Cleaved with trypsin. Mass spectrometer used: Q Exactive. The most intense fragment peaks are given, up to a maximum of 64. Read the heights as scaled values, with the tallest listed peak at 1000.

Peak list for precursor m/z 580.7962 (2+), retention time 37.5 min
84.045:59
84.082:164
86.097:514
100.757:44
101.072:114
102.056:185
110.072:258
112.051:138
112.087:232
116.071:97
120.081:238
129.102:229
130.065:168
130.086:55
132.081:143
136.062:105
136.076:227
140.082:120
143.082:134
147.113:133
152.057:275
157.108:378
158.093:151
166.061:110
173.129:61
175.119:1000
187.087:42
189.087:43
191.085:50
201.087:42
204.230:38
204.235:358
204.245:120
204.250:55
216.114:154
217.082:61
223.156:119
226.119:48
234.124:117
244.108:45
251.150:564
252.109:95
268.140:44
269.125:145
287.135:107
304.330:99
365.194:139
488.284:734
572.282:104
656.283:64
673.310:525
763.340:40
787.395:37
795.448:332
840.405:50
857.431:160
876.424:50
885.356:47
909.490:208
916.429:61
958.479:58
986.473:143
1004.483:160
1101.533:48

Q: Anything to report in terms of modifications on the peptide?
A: Yes. Mods: carbamidomethylation on C4.

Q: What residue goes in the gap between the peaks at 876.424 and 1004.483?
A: Difference 128.059, in line with glutamine (Q) (residue mass 128.059).

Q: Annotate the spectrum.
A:
175.12 y1
488.28 y4
763.34 y6
876.42 y7
1004.48 y8
673.31 b5
857.43 b7
986.47 b8
157.11 y1-18
158.09 y1-17
287.14 y2-17
268.14 b2-17
656.28 b5-17
840.41 b7-17
958.48 a8
572.28 precursor-17^2+
84.05 immonium E-18
86.10 immonium L/I
101.07 immonium Q
102.06 immonium E
112.09 immonium R-17

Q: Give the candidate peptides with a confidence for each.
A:
#1 RQLC[Carbamidomethyl]DLAER: 0.99